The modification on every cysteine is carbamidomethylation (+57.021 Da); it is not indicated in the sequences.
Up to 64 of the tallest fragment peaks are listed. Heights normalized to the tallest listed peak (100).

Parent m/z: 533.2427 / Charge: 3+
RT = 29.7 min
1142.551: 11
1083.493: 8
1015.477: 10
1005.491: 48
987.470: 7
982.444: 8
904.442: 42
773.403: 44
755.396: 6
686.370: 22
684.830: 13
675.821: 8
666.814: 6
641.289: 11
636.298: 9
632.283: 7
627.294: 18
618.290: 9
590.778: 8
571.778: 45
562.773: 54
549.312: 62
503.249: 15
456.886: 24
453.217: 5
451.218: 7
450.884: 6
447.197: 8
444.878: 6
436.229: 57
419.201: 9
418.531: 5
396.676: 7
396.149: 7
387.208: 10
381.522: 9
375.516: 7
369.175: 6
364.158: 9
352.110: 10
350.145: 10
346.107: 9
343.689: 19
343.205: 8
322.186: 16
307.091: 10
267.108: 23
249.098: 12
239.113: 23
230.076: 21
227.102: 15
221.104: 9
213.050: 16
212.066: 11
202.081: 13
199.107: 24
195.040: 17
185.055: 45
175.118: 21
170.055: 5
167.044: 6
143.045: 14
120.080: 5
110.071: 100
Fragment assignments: {"110.071": "imm H", "120.080": "imm F", "175.118": "y1", "199.107": "int PE-CO", "202.081": "a2", "212.066": "b2-H2O", "213.050": "b2-NH3", "221.104": "int HT-H2O", "227.102": "int PE", "230.076": "b2", "239.113": "int HT", "249.098": "int EH-H2O", "267.108": "int EH", "322.186": "y2", "343.689": "y5++", "364.158": "int PEH", "387.208": "y6++", "419.201": "y3-NH3", "436.229": "y3", "456.886": "y11+++", "503.249": "y8++", "549.312": "y4", "562.773": "y9-H2O++", "571.778": "y9++", "627.294": "y10-H2O++", "636.298": "y10++", "675.821": "y11-H2O++", "684.830": "y11++", "686.370": "y5", "755.396": "y6-H2O", "773.403": "y6", "904.442": "y7", "987.470": "y8-H2O", "1005.491": "y8", "1142.551": "y9"}
Candidate: DNPEHTMSHINFR
Match probability: 0.99
Modifications: none
Chemical formula: C67H100N22O22S
Precursor mass error: -2.5 ppm
Matched intensity: 75%
Bond coverage: 11 of 12
Observed mass: 1596.706 Da
Residues whose order the peaks leave open: D1-N2

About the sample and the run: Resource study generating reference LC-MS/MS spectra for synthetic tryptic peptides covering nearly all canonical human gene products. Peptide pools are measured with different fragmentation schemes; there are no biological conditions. Recorded for this sample: run type: standard. Dissociation method: HCD. No biological sample was used; the peptides were synthesised.